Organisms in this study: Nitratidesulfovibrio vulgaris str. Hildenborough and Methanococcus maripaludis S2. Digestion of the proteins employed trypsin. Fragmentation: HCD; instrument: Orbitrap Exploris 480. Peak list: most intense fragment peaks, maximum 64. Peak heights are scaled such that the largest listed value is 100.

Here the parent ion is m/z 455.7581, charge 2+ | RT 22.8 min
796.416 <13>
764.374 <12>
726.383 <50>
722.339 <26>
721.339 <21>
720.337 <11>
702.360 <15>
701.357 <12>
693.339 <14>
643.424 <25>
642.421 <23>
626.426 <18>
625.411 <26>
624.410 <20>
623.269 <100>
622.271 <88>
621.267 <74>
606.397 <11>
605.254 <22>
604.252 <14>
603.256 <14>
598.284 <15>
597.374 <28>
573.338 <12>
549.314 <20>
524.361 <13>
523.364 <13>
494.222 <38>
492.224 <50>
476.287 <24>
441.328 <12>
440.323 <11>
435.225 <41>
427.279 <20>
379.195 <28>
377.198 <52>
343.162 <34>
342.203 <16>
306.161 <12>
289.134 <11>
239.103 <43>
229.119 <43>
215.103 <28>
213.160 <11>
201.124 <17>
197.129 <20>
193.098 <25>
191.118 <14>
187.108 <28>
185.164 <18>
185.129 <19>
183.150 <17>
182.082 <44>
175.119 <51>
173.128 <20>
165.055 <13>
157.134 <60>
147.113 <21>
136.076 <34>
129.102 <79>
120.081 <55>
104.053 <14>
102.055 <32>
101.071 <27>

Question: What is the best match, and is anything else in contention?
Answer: AIKYPVGY (prob. 0.99)

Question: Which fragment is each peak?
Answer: imm. Y = 136.076, a2 = 157.134, y1 = 182.082, b2 = 185.129, y2 = 239.103, y4 = 435.225, b4 = 476.287, b5 = 573.338, y5 = 598.284, y6 = 726.383

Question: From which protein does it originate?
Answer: Coenzyme F420 hydrogenase subunit beta (fruB, Q6LXG6, Methanococcus maripaludis), residues 112 to 119.

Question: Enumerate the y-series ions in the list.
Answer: y1, y2, y4, y5 and y6.